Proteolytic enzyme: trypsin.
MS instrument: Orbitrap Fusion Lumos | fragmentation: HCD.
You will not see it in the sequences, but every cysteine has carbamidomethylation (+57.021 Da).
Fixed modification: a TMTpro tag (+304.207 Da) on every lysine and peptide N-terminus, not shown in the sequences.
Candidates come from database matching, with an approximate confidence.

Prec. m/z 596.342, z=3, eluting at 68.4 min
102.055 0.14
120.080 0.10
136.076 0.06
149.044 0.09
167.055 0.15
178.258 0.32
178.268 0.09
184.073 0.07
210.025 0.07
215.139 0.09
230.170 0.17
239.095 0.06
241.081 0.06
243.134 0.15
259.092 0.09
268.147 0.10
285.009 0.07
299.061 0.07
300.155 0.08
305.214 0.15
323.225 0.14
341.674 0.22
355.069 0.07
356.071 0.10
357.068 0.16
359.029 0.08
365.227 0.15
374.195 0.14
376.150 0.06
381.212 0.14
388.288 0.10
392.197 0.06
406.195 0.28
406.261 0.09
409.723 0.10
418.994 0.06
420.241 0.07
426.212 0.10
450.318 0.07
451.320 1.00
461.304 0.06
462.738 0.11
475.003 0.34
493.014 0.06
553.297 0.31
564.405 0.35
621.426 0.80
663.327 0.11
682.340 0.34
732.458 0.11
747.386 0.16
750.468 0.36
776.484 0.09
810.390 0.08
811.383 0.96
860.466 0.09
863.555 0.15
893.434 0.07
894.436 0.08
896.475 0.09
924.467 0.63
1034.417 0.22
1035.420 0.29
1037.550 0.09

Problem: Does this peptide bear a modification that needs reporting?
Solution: Affirmative: oxidation on M2.

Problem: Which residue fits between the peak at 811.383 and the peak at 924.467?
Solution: Difference 113.084, in line with leucine or isoleucine (L/I) (residue mass 113.084).

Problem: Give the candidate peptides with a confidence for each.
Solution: TM(ox)EEILEGLK (very strong)

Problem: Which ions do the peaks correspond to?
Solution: 451.320 (y1), 811.383 (b4), 621.426 (y3), 924.467 (b5), 750.468 (y4), 564.405 (y2), 682.340 (b3), 553.297 (b2), 747.386 (b4-CH4SO), 305.214 (whole tag), 863.555 (y5), 243.134 (EI internal), 102.055 (imm(E)), 732.458 (y4-H2O), 259.092 (EE internal), 1037.550 (b6), 215.139 (EI-CO internal), 896.475 (a5), 406.261 (b1), 860.466 (b5-CH4SO), 300.155 (LEG internal), 241.081 (EE-H2O internal)

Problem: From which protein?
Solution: Serine protease inhibitor A3K (Serpina3k, P07759), residues 94 to 103.

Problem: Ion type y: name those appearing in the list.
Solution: y1, y2, y3, y4 and y5.

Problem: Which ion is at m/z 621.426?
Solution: The identity of the m/z 621.426 peak is y3: the last 3 residues (GLK), charge 1+.

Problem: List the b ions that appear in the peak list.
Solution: b1, b2, b3, b4, b5 and b6.